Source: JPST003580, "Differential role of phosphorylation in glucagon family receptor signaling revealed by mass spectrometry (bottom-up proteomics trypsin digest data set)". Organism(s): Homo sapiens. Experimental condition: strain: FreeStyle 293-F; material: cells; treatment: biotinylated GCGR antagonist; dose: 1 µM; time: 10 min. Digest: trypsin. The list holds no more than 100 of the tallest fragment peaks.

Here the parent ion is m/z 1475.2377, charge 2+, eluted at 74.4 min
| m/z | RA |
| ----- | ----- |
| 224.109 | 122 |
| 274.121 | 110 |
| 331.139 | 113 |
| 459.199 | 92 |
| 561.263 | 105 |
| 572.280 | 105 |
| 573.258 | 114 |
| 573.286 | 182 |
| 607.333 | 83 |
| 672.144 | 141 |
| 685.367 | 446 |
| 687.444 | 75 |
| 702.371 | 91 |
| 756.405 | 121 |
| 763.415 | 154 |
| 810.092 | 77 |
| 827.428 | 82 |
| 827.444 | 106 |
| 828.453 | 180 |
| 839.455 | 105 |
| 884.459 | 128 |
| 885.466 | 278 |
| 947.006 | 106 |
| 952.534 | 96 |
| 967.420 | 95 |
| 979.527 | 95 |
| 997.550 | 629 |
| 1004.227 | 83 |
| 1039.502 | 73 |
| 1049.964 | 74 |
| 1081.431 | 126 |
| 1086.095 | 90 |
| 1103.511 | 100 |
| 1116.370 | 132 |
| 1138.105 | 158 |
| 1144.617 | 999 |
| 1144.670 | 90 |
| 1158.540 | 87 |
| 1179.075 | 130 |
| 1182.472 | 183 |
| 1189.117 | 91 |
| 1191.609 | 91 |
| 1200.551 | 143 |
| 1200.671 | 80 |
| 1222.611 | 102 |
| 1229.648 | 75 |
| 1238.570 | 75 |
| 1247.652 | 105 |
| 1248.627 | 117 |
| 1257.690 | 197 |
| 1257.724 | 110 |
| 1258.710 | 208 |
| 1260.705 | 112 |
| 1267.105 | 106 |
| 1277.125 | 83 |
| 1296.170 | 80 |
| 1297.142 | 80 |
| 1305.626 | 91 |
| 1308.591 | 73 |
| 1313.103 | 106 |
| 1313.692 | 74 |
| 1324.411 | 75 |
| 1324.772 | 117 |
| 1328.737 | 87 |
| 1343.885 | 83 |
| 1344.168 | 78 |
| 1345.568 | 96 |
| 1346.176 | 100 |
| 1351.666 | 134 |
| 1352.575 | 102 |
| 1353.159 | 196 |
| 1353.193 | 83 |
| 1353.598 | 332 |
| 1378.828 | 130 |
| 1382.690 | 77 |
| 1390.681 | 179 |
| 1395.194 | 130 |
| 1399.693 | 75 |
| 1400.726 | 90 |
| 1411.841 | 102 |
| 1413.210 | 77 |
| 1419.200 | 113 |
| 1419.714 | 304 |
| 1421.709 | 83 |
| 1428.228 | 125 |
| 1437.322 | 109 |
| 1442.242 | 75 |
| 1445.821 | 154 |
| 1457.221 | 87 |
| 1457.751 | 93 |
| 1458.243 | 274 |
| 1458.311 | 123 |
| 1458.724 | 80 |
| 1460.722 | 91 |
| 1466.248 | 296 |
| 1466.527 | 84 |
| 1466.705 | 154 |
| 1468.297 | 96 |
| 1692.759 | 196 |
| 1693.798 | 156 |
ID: [Carbamidomethyl]-C[Carbamidomethyl]LQILAAGLFLPGSVGITDPC[Carbamidomethyl]ESGNFR
Confidence: 0.75
Measured neutral mass: 2948.461 Da
Peaks accounted for:
331.139 → b2+
459.199 → b3+
572.280 → b4+
685.367 → b5+
756.405 → b6+
827.444 → b7+
884.459 → b8+
979.527 → b9-H2O+
997.550 → b9+
1081.431 → y9+
1144.617 → b10+
1182.472 → y10+
1257.690 → b11+
1352.575 → y12+
1466.248 → precursor-H2O++
1466.705 → precursor-NH3++
1692.759 → y16+